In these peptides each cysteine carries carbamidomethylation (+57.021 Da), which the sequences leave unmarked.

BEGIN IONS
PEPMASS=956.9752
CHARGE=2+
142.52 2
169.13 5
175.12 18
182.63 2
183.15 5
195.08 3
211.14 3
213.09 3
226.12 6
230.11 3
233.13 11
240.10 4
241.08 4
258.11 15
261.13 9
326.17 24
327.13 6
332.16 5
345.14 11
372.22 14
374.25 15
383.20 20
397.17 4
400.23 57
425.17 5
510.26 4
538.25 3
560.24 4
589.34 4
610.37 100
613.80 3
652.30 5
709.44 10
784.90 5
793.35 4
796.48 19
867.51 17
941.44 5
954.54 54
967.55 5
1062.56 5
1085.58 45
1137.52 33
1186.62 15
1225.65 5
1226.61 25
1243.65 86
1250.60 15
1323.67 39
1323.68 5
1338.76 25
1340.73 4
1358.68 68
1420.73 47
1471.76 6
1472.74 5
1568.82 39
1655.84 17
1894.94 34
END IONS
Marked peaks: {"y_1": 175.12, "y_3": 400.23, "y_5": 610.37, "y_6": 709.44, "y_7": 796.48, "y_8": 867.51, "y_9": 954.54, "y_10": 1085.58, "y_11": 1186.62, "y_12": 1243.65, "y_13": 1358.68, "y_14": 1471.76, "y_15": 1568.82, "y_15(2+)": 784.90, "y_16": 1655.84, "b_2": 258.11, "b_3": 345.14, "y_3-NH3": 383.20, "y_12-H2O": 1225.65, "y_12-NH3": 1226.61, "b_2-H2O": 240.10, "b_2-NH3": 241.08, "b_3-H2O": 327.13, "b_4-NH3": 425.17, "b_5-NH3": 538.25, "b_6-H2O": 652.30, "a_2": 230.11, "internal PL-CO": 183.15, "internal PL": 211.14, "internal PQ": 226.12, "internal PLD": 326.17}
Suggested sequence: QESPLDGTMSASVPIPQR
Reliability: 99%
Calculated mass: 1911.9360 Da; Precursor mass error: -0.1 ppm; Intensity explained: 69%; Taxon: Trichoplusia ni

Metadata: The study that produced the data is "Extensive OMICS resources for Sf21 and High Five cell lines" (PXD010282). Species listed for the study: Spodoptera frugiperda and Trichoplusia ni. Recorded for this sample: strain: High Five; material: cells; extract: tryptic peptides, high pH reversed-phase prefractionated; method: MaxQuant Andromeda peak list, HCD FTMS. The proteins had been digested by trypsin. Where isotope peaks gave a fragment's charge, it was converted to its singly charged m/z.